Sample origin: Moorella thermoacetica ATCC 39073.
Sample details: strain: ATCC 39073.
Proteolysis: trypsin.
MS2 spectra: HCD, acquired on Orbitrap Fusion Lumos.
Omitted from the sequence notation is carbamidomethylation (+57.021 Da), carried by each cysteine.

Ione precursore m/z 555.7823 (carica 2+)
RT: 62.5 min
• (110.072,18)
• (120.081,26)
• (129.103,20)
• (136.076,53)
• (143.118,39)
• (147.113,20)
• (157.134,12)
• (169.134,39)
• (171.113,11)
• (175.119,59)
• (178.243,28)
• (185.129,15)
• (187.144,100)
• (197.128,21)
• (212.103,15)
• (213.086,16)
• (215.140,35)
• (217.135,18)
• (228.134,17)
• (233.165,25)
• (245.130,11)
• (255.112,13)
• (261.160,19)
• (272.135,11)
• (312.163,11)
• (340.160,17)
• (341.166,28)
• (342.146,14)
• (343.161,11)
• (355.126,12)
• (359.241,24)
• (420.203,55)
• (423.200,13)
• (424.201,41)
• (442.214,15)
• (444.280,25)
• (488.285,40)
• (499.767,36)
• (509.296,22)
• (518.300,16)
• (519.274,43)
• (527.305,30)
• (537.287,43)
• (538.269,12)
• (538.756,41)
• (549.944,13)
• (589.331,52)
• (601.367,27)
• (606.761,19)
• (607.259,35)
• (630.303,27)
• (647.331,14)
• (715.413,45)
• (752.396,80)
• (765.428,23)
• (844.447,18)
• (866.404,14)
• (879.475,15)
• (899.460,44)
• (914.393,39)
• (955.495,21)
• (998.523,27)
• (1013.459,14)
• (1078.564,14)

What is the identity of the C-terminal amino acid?
Arginine, R.

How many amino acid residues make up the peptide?
A total of 9 residues.

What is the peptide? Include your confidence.
1. NPFYAELTR (confidence 99%)

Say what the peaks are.
120.081 Imm-F, 136.076 Imm-Y, 175.119 y1, 212.103 b2, 342.146 b3-NH3, 589.331 y5, 752.396 y6, 899.460 y7
Probable second peptide in the scan: TILFLAQNPSHPSLK [z=3] - 147.113 y1, 215.140 b2, 444.280 y4, 765.428 y7, 879.475 y8, 1078.564 y10